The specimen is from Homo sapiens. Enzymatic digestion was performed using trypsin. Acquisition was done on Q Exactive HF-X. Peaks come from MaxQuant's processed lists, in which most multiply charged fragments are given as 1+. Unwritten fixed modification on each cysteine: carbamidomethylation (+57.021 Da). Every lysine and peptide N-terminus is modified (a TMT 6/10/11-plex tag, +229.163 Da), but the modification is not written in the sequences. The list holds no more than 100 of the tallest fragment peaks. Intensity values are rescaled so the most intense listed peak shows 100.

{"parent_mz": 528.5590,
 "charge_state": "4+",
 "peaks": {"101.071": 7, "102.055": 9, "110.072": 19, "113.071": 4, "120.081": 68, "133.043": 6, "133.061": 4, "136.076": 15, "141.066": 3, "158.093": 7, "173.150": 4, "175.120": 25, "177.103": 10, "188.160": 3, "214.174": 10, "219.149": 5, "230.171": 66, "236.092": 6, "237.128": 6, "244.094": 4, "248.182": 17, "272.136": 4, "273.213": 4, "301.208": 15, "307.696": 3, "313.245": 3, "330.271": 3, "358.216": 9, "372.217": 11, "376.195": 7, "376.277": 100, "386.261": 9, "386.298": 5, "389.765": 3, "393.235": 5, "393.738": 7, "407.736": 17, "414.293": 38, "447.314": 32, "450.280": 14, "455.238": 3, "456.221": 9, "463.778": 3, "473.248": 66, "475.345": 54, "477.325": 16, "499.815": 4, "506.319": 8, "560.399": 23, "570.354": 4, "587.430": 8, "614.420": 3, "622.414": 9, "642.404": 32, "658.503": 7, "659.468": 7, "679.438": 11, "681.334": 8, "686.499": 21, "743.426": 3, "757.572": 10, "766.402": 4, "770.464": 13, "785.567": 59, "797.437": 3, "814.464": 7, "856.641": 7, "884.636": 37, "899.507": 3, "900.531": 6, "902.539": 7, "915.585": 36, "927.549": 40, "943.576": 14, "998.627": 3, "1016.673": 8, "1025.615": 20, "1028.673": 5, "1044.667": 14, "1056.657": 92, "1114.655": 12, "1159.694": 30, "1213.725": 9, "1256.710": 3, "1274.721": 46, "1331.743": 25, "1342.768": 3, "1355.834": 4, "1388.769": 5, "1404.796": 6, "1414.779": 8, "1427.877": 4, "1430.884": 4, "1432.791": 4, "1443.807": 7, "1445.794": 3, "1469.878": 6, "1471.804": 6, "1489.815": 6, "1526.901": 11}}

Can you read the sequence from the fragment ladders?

For the precursor at m/z 528.5590 in charge state 4+, the neutral mass is 2110.207 Da.

y series (read from the C-terminus; start 19.018, water plus a proton):
y1 376.277: +357.259 = K(+229.16)
y2 475.345: +99.068 = V
y3 622.414: +147.069 = F
y4 679.438: +57.024 = G
Subtract the last y ion from the whole peptide (MH+): 1431.78 = a gap (residues unknown)

b series, N-terminal end first, starting from the mass of a proton (1.007):
b1 587.430: +586.423 = K(+229.16) with the terminal +229.16
b2 686.499: +99.069 = V
b3 785.567: +99.068 = V
b4 884.636: +99.069 = V
b5 1044.667: +160.031 = C(+57.02)
b6 1159.694: +115.027 = D
b7 1274.721: +115.027 = tentatively D
b8 1331.743: +57.022 = G
b9 1432.791: +101.048 = T
b10 1489.815: +57.024 = G
How far from the last b ion to MH+ minus water? 603.39 = a gap (residues unknown)

These steps get as far as KVVVCD[115.027]GTGFVK, leaving the gaps open.

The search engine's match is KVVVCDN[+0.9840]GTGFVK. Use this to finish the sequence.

- N[+0.9840]: calculated 115.027, observed 115.027
Peptide mass: 2110.206 Da (calculated).

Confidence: 0.99
Labelled peaks:
120.081	immonium F
133.043	immonium C(cam)
230.171	intact tag
376.277	y1
475.345	y2
587.430	b1
622.414	y3
658.503	a2
679.438	y4
686.499	b2
757.572	a3
785.567	b3
856.641	a4
884.636	b4
1016.673	a5
1044.667	b5
1159.694	b6
1256.710	b7-H2O
1274.721	b7
1331.743	b8
1404.796	a9
1414.779	b9-H2O
1432.791	b9
1471.804	b10-H2O
1489.815	b10